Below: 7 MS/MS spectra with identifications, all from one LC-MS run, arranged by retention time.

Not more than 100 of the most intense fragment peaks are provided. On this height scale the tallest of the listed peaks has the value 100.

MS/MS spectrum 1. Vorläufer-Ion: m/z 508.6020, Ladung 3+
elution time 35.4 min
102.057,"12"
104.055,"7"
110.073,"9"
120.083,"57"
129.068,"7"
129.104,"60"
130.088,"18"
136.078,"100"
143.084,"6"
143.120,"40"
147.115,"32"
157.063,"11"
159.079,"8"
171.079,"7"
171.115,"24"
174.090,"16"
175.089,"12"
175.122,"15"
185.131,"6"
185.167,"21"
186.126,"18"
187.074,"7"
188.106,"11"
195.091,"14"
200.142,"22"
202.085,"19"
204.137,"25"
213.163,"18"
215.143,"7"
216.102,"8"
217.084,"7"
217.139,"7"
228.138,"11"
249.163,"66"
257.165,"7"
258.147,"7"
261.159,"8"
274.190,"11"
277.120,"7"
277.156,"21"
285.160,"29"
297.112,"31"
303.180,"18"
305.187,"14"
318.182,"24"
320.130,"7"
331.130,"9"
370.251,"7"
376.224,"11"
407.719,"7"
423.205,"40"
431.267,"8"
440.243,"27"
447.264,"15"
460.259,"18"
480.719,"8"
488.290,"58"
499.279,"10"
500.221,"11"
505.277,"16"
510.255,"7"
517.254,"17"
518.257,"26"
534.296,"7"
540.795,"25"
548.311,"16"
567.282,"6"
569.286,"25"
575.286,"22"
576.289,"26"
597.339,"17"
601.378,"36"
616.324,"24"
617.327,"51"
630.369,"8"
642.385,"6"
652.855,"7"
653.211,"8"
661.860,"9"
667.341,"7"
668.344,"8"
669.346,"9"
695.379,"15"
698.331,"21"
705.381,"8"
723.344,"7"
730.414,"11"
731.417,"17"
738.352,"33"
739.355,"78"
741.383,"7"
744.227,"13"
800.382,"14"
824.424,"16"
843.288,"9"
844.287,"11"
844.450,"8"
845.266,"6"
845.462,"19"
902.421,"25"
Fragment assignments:
m/z 147.115: y_1
m/z 204.137: y_2
m/z 305.187: y_3
m/z 376.224: y_4
m/z 447.264: y_5
m/z 548.311: y_6
m/z 695.379: y_7
m/z 824.424: y_8
m/z 505.277: y_10++
m/z 540.795: y_11++
m/z 597.339: y_12++
m/z 661.860: y_13++
m/z 705.381: y_14++
m/z 202.085: b_2
m/z 331.130: b_3
m/z 129.104: y_1-H2O
m/z 130.088: y_1-NH3
m/z 186.126: y_2-H2O
m/z 652.855: y_13-H2O++
m/z 174.090: a_2
m/z 102.057: imm(E)
m/z 120.083: imm(F)
Putative peptide: NSELAGKEFTAATGK, very strong
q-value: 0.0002

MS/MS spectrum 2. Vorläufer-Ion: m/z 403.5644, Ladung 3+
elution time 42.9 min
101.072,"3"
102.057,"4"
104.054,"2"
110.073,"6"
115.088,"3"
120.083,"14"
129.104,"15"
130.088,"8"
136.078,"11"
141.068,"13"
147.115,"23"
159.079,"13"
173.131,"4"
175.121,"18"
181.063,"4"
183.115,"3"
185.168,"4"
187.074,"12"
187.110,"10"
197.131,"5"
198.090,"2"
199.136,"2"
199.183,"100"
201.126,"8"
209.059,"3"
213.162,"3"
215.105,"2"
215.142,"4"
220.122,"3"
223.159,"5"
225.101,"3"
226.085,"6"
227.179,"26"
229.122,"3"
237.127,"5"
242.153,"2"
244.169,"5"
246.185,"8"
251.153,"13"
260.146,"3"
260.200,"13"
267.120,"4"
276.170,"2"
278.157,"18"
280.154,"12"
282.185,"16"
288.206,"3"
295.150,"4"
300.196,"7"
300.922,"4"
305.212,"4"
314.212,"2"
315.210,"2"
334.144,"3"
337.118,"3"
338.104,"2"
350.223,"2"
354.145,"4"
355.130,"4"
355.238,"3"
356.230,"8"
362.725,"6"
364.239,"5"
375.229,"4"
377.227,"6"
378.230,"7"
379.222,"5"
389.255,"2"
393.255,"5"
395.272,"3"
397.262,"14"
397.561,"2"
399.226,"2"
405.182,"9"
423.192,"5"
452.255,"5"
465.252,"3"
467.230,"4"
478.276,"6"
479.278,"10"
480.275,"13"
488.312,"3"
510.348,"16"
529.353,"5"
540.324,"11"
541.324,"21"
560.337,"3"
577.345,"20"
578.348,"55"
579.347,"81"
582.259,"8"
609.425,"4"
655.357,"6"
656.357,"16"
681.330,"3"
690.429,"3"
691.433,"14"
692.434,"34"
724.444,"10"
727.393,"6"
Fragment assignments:
m/z 147.115: y_1
m/z 260.200: y_2
m/z 397.262: y_3
m/z 199.136: y_3++
m/z 510.348: y_4
m/z 305.212: y_5++
m/z 724.444: y_6
m/z 362.725: y_6++
m/z 129.104: y_1-H2O
m/z 130.088: y_1-NH3
m/z 225.101: b_2-H2O
m/z 226.085: b_2-NH3
m/z 354.145: b_3-H2O
m/z 355.130: b_3-NH3
m/z 467.230: b_4-H2O
m/z 582.259: b_5-H2O
m/z 681.330: b_6-H2O
m/z 101.072: a_1
m/z 397.561: p-H2O+++
m/z 102.057: imm(E)
m/z 110.073: imm(H)
Putative peptide: QNEIDVIHIK, strong
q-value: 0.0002
Probable second peptide in the scan: IIVTVMK, charge 2, m/z 402.26; its peaks: b_2 227.179, y_2 278.157, y_3 377.227, y_4 478.276, y_5 577.345, y_6 690.429

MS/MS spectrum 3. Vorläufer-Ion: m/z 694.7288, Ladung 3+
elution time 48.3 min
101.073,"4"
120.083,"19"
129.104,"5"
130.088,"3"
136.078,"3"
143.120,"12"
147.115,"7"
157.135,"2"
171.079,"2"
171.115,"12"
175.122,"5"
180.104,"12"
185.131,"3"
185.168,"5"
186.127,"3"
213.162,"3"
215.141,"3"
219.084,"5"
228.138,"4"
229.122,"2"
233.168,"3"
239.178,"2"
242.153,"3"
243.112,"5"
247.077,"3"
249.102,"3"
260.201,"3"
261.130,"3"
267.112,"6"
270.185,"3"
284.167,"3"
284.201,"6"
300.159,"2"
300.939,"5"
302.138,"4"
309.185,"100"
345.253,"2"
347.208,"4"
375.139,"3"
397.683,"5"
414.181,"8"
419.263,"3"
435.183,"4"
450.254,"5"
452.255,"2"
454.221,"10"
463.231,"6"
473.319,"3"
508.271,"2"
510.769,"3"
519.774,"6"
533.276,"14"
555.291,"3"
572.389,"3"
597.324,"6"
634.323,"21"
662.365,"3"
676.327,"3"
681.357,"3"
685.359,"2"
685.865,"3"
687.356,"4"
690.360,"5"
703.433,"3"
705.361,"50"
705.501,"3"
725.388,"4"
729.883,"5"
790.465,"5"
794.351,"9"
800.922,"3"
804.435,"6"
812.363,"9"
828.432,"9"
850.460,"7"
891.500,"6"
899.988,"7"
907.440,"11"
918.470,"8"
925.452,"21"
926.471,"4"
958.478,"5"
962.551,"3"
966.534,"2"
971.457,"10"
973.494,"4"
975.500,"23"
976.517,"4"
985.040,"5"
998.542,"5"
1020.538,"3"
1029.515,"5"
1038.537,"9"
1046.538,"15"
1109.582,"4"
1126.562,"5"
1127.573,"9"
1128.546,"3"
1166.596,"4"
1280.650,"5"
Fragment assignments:
m/z 147.115: y_1
m/z 345.253: y_3
m/z 473.319: y_4
m/z 572.389: y_5
m/z 703.433: y_6
m/z 790.465: y_7
m/z 891.500: y_8
m/z 962.551: y_9
m/z 729.883: y_14++
m/z 800.922: y_16++
m/z 850.460: y_17++
m/z 899.988: y_18++
m/z 985.040: y_20++
m/z 171.115: b_2
m/z 284.201: b_3
m/z 129.104: y_1-H2O
m/z 130.088: y_1-NH3
m/z 976.517: y_20-NH3++
m/z 143.120: a_2
m/z 101.073: imm(Q)
Putative peptide: IGIVVAAHGNSTATSMVQVVK, very strong
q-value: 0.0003
Probable second peptide in the scan: EHFPEATLIAGNVATGEATR, charge 3, m/z 695.36; its peaks: y_1 175.122, b_2 267.112, y_3 347.208, b_3 414.181, y_5 533.276, y_6 634.323, y_7 705.361, y_8 804.435, b_7 812.363, b_8 925.452, y_10 975.500, b_9 1038.537, y_11 1046.538, b_10 1109.582, b_11 1166.596, b_12 1280.650

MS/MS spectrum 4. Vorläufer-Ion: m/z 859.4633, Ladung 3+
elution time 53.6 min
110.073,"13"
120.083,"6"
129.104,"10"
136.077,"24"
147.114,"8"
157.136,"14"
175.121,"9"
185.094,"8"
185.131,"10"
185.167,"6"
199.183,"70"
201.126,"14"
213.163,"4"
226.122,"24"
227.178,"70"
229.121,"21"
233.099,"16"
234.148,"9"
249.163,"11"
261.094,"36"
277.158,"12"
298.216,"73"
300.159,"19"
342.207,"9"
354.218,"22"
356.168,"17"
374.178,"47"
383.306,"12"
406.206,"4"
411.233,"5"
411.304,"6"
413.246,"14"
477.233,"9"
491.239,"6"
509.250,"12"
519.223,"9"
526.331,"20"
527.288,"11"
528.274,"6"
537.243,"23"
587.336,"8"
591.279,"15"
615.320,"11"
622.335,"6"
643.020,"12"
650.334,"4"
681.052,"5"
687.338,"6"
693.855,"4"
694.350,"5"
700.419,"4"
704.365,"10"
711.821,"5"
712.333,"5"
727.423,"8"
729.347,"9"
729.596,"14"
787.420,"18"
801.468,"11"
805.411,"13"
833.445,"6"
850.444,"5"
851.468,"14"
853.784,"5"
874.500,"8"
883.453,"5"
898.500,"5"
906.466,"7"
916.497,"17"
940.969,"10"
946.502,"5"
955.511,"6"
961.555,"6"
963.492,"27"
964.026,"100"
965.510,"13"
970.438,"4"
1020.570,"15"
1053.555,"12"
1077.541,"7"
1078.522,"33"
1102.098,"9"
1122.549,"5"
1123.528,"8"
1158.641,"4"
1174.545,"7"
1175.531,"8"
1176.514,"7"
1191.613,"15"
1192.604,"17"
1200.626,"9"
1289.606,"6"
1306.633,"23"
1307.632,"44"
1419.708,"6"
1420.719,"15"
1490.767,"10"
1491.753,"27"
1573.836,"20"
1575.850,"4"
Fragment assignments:
m/z 175.121: y_1
m/z 587.336: y_5
m/z 700.419: y_6
m/z 801.468: y_7
m/z 916.497: y_8
m/z 1053.555: y_9
m/z 527.288: y_9++
m/z 1200.626: y_10
m/z 1573.836: y_13
m/z 787.420: y_13++
m/z 851.468: y_14++
m/z 964.026: y_16++
m/z 1020.570: y_17++
m/z 1102.098: y_18++
m/z 1158.641: y_19++
m/z 261.094: b_2
m/z 374.178: b_3
m/z 537.243: b_4
m/z 650.334: b_5
m/z 955.511: y_16-NH3++
m/z 356.168: b_3-H2O
m/z 233.099: a_2
m/z 509.250: a_4
m/z 622.335: a_5
m/z 853.784: p-NH3+++
m/z 354.218: int PQK
m/z 727.423: int PQKPYL
m/z 110.073: imm(H)
m/z 120.083: imm(F)
m/z 136.077: imm(Y)
Putative peptide: EMLYIPQKPYLFHDTLANNIR, very strong
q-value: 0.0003

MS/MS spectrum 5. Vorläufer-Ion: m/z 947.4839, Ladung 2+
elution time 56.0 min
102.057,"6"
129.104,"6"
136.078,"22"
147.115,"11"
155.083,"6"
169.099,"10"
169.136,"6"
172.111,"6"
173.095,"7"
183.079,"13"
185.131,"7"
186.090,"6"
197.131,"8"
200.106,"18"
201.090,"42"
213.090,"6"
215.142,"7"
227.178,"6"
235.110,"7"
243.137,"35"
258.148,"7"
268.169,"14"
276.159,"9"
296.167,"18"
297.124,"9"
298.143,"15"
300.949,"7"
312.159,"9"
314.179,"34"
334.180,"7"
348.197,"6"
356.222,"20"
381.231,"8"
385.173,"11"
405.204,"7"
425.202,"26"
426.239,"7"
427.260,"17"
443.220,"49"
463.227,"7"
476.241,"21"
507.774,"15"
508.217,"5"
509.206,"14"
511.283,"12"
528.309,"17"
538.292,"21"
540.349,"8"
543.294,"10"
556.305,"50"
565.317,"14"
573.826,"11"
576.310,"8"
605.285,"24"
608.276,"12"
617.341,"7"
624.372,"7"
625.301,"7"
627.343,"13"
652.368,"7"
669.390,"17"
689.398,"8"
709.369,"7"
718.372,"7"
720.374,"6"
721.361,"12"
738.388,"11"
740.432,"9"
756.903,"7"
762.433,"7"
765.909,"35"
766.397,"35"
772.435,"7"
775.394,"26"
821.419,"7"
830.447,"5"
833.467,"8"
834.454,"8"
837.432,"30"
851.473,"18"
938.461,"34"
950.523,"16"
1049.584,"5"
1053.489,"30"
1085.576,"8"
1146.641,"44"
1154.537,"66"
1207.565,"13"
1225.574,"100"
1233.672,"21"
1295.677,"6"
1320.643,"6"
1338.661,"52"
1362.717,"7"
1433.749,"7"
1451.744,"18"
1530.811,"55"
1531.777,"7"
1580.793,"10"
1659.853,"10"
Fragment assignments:
m/z 147.115: y_1
m/z 276.159: y_2
m/z 405.204: y_3
m/z 476.241: y_4
m/z 605.285: y_5
m/z 718.372: y_6
m/z 775.394: y_7
m/z 938.461: y_8
m/z 1053.489: y_9
m/z 1154.537: y_10
m/z 1225.574: y_11
m/z 1338.661: y_12
m/z 1451.744: y_13
m/z 1580.793: y_14
m/z 201.090: b_2
m/z 443.220: b_4
m/z 556.305: b_5
m/z 669.390: b_6
m/z 740.432: b_7
m/z 129.104: y_1-H2O
m/z 258.148: y_2-H2O
m/z 1207.565: y_11-H2O
m/z 1320.643: y_12-H2O
m/z 183.079: b_2-H2O
m/z 296.167: b_3-H2O
m/z 538.292: b_5-H2O
m/z 102.057: a_1
m/z 173.095: a_2
m/z 528.309: a_5
m/z 185.131: int AI
m/z 215.142: int IE-CO
m/z 227.178: int LL
m/z 243.137: int IE
m/z 334.180: int YGI
m/z 356.222: int IEL
m/z 427.260: int AIEL
m/z 463.227: int YGIE
m/z 136.078: imm(Y)
Putative peptide: EAIELLATDYGIEAEEK, very strong
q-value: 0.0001

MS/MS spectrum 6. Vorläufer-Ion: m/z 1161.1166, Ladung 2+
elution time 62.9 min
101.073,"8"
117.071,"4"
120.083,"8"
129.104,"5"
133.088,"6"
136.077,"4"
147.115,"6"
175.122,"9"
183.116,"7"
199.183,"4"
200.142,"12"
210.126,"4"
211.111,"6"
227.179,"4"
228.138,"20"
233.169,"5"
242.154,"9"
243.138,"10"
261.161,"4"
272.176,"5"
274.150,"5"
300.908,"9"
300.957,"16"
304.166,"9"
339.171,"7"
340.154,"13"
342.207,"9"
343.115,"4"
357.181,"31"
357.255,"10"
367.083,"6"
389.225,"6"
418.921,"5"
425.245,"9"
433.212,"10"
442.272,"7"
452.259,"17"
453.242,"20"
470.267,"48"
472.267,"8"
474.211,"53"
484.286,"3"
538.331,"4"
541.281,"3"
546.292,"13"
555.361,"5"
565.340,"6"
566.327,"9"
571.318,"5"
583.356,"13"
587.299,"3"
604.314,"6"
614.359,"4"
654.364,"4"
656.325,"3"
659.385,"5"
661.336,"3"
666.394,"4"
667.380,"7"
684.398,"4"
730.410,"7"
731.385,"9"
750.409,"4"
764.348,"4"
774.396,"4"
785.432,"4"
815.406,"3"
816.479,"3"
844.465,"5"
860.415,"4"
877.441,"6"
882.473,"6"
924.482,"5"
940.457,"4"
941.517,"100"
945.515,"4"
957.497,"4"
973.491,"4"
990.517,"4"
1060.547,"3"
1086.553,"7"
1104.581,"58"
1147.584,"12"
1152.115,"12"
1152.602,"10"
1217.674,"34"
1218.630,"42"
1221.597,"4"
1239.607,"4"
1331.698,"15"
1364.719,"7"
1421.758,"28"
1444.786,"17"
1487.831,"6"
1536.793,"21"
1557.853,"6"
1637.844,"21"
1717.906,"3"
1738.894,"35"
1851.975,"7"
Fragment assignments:
m/z 175.122: y_1
m/z 304.166: y_2
m/z 433.212: y_3
m/z 546.292: y_4
m/z 659.385: y_5
m/z 730.410: y_6
m/z 844.465: y_7
m/z 941.517: y_8
m/z 1104.581: y_9
m/z 1217.674: y_10
m/z 1364.719: y_11
m/z 1421.758: y_12
m/z 1536.793: y_13
m/z 1637.844: y_14
m/z 1738.894: y_15
m/z 1851.975: y_16
m/z 228.138: b_2
m/z 357.181: b_3
m/z 470.267: b_4
m/z 583.356: b_5
m/z 684.398: b_6
m/z 957.497: b_9
m/z 924.482: y_8-NH3
m/z 210.126: b_2-H2O
m/z 211.111: b_2-NH3
m/z 339.171: b_3-H2O
m/z 340.154: b_3-NH3
m/z 452.259: b_4-H2O
m/z 453.242: b_4-NH3
m/z 565.340: b_5-H2O
m/z 566.327: b_5-NH3
m/z 666.394: b_6-H2O
m/z 667.380: b_6-NH3
m/z 882.473: b_8-H2O
m/z 1086.553: b_10-H2O
m/z 101.073: a_1
m/z 200.142: a_2
m/z 442.272: a_4
m/z 555.361: a_5
m/z 1152.115: p-H2O++
m/z 1152.602: p-NH3++
m/z 199.183: int LI-CO
m/z 227.179: int LI
m/z 233.169: int FL-CO
m/z 243.138: int EL
m/z 261.161: int FL
m/z 342.207: int VEL
m/z 120.083: imm(F)
m/z 136.077: imm(Y)
Putative peptide: QVELITTDGFLYPNAILEER, very strong
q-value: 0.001

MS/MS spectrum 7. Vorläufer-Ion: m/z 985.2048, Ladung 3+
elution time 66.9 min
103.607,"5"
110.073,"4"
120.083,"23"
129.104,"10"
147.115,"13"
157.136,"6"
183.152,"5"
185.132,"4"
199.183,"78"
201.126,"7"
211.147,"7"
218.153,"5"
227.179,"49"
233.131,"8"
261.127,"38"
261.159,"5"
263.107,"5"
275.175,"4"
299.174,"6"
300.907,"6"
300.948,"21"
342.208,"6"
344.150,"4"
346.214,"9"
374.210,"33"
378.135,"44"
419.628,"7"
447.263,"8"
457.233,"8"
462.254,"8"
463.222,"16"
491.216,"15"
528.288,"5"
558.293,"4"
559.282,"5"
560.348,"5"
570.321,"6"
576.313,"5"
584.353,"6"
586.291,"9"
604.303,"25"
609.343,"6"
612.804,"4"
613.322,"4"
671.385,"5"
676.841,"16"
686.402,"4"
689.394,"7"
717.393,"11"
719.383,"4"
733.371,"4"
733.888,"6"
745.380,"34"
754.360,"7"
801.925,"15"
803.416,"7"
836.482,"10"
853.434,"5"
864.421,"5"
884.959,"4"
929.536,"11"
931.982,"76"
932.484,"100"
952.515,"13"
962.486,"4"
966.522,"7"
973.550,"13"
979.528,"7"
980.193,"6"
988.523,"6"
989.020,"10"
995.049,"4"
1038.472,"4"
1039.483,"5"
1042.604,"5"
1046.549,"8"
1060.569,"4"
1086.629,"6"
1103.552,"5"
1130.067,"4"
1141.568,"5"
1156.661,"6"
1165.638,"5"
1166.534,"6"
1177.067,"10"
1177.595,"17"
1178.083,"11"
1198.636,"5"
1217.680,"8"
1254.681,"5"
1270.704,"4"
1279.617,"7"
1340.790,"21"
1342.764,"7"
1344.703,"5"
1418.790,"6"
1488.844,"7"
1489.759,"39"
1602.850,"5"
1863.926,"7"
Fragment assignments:
m/z 147.115: y_1
m/z 275.175: y_2
m/z 346.214: y_3
m/z 447.263: y_4
m/z 560.348: y_5
m/z 836.482: y_7
m/z 973.550: y_8
m/z 1086.629: y_9
m/z 1217.680: y_10
m/z 609.343: y_10++
m/z 1488.844: y_13
m/z 462.254: b_5
m/z 754.360: b_7
m/z 853.434: b_8
m/z 966.522: b_9
m/z 612.804: b_12++
m/z 676.841: b_13++
m/z 733.371: b_14++
m/z 129.104: y_1-H2O
m/z 1418.790: y_26-H2O++
m/z 604.303: b_12-NH3++
m/z 803.416: b_16-H2O++
m/z 979.528: p-NH3+++
m/z 110.073: imm(H)
Putative peptide: VPAGHYEVLSGNQIASLMLHYLLTAQK, strong
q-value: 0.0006

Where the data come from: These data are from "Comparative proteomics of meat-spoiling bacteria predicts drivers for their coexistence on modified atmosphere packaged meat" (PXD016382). Experimental condition: material: bacterial cells; medium: meat simulation medium; time: exponential growth phase. The proteins were cleaved with trypsin. Instrument = Q Exactive HF-X; fragmentation = HCD.